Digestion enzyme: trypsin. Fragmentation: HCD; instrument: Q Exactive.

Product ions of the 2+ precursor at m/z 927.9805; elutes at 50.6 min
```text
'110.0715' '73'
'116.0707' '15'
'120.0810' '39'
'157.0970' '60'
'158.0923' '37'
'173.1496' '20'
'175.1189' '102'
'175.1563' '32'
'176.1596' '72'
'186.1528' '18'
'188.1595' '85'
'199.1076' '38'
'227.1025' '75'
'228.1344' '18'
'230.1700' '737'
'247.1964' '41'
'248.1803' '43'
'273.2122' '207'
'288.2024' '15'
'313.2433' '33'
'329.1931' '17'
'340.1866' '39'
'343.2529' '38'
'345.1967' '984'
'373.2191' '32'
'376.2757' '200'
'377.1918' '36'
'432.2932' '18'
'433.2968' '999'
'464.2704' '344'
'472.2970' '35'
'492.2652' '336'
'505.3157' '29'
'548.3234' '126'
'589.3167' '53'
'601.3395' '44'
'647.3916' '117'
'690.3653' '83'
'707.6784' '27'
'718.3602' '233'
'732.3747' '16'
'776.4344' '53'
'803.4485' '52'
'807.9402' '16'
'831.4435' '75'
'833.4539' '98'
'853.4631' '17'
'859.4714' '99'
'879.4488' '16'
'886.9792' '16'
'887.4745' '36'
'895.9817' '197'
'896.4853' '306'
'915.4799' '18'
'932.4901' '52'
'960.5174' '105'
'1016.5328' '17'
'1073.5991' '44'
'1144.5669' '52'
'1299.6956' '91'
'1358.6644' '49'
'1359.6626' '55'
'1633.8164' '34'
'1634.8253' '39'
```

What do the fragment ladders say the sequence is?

At charge 2+, a precursor m/z of 927.9805 gives a neutral mass of 1853.946 Da.

Stepping through the y ions from the C-terminus, beginning from water plus a proton (19.018):
y1 376.2757: +357.2579 = K(+229.16)
y2 433.2968: +57.0211 = G
y3 548.3234: +115.0266 = D
y4 647.3916: +99.0682 = V
y5 776.4344: +129.0428 = E
From the last y ion to the whole peptide (MH+): 1078.52 = an unread stretch

b ions in order from the N-terminus, measured from a proton (1.007):
b1 345.1967: +344.1894 = D with the terminal +229.16
b2 492.2652: +147.0685 = F
b3 589.3167: +97.0515 = P
b4 718.3602: +129.0435 = E
b5 831.4435: +113.0833 = L/I
b6 932.4901: +101.0466 = T

b 932.4901 plus y 776.4344 differs from the neutral mass plus two protons by 147.04 = M(+15.99)

The matched peptide reads [TMT6plex]-DFPELTM[Oxidation]EVDGK[TMT6plex] and has a calculated mass of 1853.949 Da. Note that the steps do not separate L from I.

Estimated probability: 99%
Interpreted peaks:
  376.2757 y1 +K[TMT6plex]
  433.2968 y2 +G
  548.3234 y3 +D
  647.3916 y4 +V
  776.4344 y5 +E
  345.1967 b1 +[TMT6plex]-D
  492.2652 b2 +F
  589.3167 b3 +P
  718.3602 b4 +E
  831.4435 b5 +L
  932.4901 b6 +T
  859.4714 y6-CH4SO
  960.5174 y7-CH4SO
  1073.5991 y8-CH4SO
  1299.6956 y10-CH4SO
  1144.5669 b8-CH4SO
  1358.6644 b10-CH4SO
  464.2704 a2
  690.3653 a4
  803.4485 a5
  895.9817 p-CH4SO 2+
  199.1076 internal PE-CO
  227.1025 internal PE
  340.1866 internal PEL
  120.0810 imm F
  230.1700 intact tag
  896.4853 p-CH4SO 2+ 13C
  1359.6626 b10-CH4SO 13C